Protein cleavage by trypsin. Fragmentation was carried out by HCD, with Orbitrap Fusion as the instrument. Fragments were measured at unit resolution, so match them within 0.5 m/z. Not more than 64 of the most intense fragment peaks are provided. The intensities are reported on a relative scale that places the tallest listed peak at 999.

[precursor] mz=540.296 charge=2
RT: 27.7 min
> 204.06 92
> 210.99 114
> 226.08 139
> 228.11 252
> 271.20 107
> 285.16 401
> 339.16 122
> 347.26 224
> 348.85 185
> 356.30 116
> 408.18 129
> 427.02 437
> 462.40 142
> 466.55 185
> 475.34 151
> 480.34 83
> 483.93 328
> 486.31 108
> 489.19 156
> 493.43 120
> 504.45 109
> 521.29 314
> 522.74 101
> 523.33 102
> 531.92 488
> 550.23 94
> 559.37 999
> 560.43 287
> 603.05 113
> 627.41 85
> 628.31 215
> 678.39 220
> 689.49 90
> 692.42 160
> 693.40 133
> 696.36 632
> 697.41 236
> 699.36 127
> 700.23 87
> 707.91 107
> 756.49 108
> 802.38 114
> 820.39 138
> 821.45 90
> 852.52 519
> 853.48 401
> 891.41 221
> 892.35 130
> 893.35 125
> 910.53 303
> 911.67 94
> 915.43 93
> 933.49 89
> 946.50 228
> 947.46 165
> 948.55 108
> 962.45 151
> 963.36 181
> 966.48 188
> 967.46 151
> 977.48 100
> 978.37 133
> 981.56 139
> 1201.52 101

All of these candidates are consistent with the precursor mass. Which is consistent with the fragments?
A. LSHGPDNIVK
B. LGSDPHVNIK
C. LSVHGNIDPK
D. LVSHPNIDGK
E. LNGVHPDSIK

Option E. Match counts for b and y ions: 3 for A, 5 for B, 3 for C, 4 for D and 14 for E.

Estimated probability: 99%
Identified fragments: 347.26 (y3 +SIK), 462.40 (y4 +D), 559.37 (y5 +P), 696.36 (y6 +H), 348.85 (y6++), 852.52 (y8 +GV), 427.02 (y8++), 966.48 (y9 +N), 483.93 (y9++), 228.11 (b2 +LN), 285.16 (b3 +G), 521.29 (b5 +VH), 820.39 (b8 +PDS), 933.49 (b9 +I), 678.39 (y6-H2O), 802.38 (b8-H2O), 915.43 (b9-H2O), 356.30 (a4), 560.43 (y5 isotope), 697.41 (y6 isotope), 821.45 (b8 isotope)